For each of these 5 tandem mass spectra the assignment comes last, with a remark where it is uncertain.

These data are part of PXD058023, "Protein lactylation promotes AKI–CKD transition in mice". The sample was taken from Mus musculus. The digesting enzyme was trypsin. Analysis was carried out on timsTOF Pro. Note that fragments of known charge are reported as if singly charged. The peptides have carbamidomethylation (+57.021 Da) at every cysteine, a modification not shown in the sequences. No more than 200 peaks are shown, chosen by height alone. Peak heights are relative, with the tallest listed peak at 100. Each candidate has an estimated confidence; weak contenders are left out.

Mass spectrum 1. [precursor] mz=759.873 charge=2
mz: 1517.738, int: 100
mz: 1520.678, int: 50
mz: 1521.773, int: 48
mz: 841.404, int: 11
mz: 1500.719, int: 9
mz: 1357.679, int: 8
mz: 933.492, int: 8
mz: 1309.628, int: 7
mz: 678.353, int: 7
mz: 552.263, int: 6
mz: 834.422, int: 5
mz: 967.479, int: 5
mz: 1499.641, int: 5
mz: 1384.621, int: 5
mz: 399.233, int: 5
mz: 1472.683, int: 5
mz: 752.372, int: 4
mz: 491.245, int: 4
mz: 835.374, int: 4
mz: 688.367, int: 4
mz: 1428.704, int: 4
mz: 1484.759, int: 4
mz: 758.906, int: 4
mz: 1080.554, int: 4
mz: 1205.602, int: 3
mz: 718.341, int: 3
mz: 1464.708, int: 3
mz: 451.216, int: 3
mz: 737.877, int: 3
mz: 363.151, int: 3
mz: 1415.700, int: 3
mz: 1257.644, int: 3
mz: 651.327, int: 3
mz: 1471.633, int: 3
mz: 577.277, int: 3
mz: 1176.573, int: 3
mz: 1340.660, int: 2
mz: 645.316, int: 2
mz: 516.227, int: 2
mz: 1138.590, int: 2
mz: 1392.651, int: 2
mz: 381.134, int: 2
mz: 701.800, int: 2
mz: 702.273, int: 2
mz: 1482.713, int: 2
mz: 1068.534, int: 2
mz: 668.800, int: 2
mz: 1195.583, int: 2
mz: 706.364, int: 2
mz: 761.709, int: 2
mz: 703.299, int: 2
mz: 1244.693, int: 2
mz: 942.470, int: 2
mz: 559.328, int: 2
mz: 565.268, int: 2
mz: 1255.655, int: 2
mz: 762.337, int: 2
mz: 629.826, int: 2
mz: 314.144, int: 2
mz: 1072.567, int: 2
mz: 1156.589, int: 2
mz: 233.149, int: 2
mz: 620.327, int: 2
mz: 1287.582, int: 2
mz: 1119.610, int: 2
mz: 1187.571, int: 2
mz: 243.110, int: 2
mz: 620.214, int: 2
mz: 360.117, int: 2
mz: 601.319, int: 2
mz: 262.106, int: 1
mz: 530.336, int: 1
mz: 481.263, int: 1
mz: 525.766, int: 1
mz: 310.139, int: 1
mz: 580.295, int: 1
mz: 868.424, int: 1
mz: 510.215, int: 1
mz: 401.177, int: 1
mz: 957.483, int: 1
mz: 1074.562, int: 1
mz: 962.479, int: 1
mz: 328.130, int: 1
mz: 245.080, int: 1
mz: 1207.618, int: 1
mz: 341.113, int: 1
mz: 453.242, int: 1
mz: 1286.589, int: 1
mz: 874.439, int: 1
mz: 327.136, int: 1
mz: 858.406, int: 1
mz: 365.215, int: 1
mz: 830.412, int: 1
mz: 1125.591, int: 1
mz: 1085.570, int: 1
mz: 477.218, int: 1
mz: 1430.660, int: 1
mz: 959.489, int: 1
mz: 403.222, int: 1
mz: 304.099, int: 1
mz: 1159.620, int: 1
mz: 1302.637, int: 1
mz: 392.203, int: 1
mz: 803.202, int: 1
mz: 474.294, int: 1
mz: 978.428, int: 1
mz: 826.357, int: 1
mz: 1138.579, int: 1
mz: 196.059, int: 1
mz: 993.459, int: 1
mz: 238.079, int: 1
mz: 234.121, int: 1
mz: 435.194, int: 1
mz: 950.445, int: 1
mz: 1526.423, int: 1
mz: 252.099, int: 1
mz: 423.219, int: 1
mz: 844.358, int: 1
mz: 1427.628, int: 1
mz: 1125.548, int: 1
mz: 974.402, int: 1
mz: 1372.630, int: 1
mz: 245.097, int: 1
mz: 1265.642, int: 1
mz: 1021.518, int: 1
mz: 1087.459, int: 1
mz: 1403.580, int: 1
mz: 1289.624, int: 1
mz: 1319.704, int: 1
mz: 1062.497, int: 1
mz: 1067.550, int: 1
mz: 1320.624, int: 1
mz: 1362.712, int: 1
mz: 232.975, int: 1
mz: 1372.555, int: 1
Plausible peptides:
1. NQAPPGLYTK(hib)TQD, probability 40%
Matched peaks: 243.11 = b2, 245.08 = y2-NH3, 262.11 = y2, 314.14 = b3, 363.15 = y3, 565.27 = b6, 577.28 = y4, 620.33 = b11-H2O^2, 629.83 = y11-H2O^2, 678.35 = b7, 841.40 = b8, 942.47 = b9, 1138.59 = b10-H2O, 1156.59 = b10, 1187.57 = y10-H2O, 1205.60 = y10, 1257.64 = b11

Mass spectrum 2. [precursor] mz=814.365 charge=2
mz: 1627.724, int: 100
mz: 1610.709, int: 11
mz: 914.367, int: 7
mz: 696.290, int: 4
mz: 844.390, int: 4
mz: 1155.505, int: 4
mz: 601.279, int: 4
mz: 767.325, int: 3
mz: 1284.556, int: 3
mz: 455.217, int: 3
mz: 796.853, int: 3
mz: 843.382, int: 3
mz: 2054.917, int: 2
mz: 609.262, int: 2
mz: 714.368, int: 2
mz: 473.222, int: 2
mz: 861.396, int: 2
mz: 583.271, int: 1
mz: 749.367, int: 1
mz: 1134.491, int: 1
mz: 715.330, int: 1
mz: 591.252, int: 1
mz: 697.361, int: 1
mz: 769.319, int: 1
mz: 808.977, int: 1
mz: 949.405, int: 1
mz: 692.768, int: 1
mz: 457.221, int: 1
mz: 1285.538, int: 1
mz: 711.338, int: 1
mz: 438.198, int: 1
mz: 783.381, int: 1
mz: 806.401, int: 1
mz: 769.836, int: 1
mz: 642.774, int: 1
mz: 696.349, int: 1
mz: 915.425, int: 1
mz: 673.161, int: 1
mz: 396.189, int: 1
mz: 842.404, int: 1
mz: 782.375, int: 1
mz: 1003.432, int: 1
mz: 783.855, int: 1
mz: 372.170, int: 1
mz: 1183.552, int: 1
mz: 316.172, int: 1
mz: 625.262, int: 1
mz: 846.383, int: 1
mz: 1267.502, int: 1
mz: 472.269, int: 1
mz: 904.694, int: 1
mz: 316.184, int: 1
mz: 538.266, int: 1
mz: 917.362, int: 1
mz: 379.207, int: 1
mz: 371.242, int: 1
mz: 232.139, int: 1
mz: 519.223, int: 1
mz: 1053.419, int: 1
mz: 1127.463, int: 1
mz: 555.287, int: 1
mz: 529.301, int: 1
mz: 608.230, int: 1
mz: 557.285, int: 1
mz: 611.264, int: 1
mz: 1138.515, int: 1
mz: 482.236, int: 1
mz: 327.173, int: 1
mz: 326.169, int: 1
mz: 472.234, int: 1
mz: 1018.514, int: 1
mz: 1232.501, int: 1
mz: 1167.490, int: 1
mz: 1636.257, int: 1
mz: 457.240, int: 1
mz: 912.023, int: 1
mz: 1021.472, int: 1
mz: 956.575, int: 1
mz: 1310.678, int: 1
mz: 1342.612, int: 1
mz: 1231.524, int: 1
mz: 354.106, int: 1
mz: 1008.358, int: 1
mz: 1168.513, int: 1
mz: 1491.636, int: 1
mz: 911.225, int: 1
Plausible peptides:
1. EK(hib)EQLM(ox)ASDDFGR, probability 85%
Modifications: hydroxyisobutyrylation on K2 and oxidation on M6
Matched peaks: 232.14 = y2, 316.18 = a2, 326.17 = b2-H2O, 379.21 = y3, 455.22 = b3-H2O, 473.22 = b3, 583.27 = b4-H2O, 591.25 = y5-H2O, 601.28 = b4, 609.26 = y5, 625.26 = b10^2, 642.77 = y11^2, 696.29 = y6, 696.35 = b5-H2O, 714.37 = b5, 767.33 = y7, 843.38 = b6-H2O, 861.40 = b6, 914.37 = y8, 915.43 = b7-NH3, 1134.49 = b9, 1155.51 = y10, 1231.52 = b10-H2O, 1232.50 = b10-NH3, 1267.50 = y11-NH3, 1284.56 = y11, 1627.72 = precursor

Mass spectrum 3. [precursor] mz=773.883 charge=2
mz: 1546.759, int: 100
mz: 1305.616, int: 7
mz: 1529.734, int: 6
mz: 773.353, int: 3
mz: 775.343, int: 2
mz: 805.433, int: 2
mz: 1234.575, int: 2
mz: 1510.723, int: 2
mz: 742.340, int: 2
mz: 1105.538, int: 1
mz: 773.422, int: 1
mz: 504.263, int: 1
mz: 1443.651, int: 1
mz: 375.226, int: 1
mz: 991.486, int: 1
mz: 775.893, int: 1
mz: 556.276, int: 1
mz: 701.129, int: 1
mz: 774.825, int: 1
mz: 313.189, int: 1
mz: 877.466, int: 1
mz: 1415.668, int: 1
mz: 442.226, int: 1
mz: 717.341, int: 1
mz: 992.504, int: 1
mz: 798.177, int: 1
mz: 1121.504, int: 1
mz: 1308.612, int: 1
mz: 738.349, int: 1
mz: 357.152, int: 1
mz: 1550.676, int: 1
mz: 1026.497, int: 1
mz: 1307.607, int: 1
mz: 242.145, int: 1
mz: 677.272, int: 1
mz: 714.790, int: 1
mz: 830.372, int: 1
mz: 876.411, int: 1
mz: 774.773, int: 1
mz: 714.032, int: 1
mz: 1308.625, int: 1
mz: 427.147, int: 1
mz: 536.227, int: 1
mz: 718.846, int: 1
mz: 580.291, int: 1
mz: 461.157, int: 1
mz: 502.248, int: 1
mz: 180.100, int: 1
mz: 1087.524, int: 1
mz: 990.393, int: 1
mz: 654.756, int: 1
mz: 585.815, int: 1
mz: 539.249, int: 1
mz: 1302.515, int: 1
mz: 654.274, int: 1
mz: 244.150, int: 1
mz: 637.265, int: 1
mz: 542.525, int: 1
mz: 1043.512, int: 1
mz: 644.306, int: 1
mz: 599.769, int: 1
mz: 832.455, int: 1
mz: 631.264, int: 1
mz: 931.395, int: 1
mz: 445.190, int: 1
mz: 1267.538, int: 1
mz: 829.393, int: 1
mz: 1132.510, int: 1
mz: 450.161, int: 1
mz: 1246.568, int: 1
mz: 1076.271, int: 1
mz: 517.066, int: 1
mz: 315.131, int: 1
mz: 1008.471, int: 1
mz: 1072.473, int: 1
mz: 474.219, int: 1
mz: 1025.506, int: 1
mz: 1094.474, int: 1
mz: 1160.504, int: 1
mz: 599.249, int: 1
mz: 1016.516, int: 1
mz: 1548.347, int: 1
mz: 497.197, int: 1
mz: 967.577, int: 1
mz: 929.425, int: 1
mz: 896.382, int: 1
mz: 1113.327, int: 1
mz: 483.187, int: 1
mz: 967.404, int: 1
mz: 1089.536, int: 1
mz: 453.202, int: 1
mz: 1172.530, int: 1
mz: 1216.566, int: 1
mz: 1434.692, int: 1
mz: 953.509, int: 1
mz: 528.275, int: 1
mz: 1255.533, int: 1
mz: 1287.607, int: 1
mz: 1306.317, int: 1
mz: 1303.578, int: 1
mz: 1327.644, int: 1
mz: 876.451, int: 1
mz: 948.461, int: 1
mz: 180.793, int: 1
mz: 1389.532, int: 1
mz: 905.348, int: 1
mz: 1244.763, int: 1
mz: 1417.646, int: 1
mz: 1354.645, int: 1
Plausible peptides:
1. LQAENDASK(hib)EEVK, probability 40%
Matched peaks: 313.19 = b3, 375.23 = y3, 442.23 = b4, 504.26 = y4, 528.28 = a5, 539.25 = b5-NH3, 556.28 = b5, 644.31 = y11-H2O^2, 654.27 = b6-NH3, 717.34 = y12^2, 742.34 = b7, 805.43 = y6, 876.45 = y7, 991.49 = y8, 1025.51 = b9-H2O, 1043.51 = b9, 1087.52 = y9-H2O, 1105.54 = y9, 1172.53 = b10, 1216.57 = y10-H2O, 1234.58 = y10, 1287.61 = y11-H2O, 1305.62 = y11, 1415.67 = y12-H2O, 1546.76 = precursor

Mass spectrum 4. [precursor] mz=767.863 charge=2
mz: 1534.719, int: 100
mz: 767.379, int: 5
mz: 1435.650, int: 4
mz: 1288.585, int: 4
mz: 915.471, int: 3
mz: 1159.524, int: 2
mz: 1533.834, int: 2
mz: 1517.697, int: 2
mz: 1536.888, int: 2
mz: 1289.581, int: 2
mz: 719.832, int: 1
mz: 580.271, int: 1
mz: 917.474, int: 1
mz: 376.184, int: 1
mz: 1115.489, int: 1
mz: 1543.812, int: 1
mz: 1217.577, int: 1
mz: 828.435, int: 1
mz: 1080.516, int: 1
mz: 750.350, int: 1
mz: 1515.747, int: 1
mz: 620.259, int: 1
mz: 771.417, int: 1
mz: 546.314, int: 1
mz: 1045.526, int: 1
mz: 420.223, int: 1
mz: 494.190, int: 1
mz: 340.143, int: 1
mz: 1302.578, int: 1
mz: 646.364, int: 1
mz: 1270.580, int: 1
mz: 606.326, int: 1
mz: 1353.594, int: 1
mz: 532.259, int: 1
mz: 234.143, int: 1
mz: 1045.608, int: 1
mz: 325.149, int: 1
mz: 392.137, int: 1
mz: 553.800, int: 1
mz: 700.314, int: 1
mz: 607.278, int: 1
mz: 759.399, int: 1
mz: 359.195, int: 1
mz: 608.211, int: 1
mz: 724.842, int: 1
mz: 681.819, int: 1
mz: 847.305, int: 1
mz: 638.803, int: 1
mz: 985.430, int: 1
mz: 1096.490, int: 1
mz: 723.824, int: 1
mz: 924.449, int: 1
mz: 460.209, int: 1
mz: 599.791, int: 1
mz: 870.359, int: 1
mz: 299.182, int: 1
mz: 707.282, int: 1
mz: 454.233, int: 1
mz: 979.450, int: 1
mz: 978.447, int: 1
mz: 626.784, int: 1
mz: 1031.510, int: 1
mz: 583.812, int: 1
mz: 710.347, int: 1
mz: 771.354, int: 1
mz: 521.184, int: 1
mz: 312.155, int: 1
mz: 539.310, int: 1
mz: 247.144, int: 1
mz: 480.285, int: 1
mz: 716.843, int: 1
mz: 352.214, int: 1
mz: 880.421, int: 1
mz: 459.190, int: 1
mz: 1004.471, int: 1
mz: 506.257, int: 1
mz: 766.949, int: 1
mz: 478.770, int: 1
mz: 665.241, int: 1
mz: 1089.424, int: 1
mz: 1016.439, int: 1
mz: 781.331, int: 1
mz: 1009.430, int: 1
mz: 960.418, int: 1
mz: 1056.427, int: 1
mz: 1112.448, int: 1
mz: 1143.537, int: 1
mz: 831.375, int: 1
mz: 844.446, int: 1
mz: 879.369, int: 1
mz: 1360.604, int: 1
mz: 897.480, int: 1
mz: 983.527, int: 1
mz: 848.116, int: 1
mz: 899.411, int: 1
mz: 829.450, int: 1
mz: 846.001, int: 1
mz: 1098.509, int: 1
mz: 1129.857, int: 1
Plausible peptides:
1. VFEDESGK(hib)HWSK, probability 35%
Matched peaks: 234.14 = y2, 247.14 = b2, 376.18 = b3, 420.22 = y3, 580.27 = y9^2, 620.26 = b5, 707.28 = b6, 771.42 = y5, 828.44 = y6, 915.47 = y7, 960.42 = b8-H2O, 978.45 = b8, 979.45 = b8 iso1, 1115.49 = b9, 1159.52 = y9, 1270.58 = y10-H2O, 1288.59 = y10, 1289.58 = y10 iso1, 1435.65 = y11, 1534.72 = precursor

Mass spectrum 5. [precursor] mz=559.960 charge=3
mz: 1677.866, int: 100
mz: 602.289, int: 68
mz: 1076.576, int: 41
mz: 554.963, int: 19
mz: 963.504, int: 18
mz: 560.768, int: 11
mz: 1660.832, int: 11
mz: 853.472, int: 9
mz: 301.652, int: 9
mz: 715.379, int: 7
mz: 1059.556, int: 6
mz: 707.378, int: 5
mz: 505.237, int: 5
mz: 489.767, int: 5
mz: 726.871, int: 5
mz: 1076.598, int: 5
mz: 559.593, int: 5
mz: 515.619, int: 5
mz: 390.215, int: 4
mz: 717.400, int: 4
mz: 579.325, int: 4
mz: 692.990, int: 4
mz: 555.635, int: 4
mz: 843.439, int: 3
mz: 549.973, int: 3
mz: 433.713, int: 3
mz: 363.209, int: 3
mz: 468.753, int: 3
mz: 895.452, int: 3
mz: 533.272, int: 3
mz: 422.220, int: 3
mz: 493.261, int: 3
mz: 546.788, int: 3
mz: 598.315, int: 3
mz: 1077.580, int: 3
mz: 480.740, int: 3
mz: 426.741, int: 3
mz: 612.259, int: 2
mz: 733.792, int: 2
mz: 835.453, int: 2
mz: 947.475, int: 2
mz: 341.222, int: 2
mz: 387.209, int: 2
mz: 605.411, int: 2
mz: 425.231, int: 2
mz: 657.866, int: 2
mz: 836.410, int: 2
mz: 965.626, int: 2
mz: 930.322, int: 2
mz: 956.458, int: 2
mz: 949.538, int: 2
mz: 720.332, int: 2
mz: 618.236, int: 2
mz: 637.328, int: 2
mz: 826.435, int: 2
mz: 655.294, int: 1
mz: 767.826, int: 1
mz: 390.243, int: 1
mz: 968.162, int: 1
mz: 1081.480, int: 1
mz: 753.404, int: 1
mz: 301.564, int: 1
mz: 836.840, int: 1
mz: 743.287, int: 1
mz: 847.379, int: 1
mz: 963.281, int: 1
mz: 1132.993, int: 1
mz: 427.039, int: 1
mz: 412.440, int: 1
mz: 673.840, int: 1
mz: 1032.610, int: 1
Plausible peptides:
1. VQHK(hib)QQQLPDGTGR, probability 85%
Modifications: hydroxyisobutyrylation on K4
Matched peaks: 301.65 = y6^2, 390.22 = y4, 422.22 = y8^2, 505.24 = y5, 579.33 = b4, 602.29 = y6, 707.38 = b5, 715.38 = y7, 835.45 = b6, 843.44 = y8, 963.50 = b7, 1059.56 = b8-NH3, 1076.58 = b8, 1077.58 = b8 iso1, 1677.87 = precursor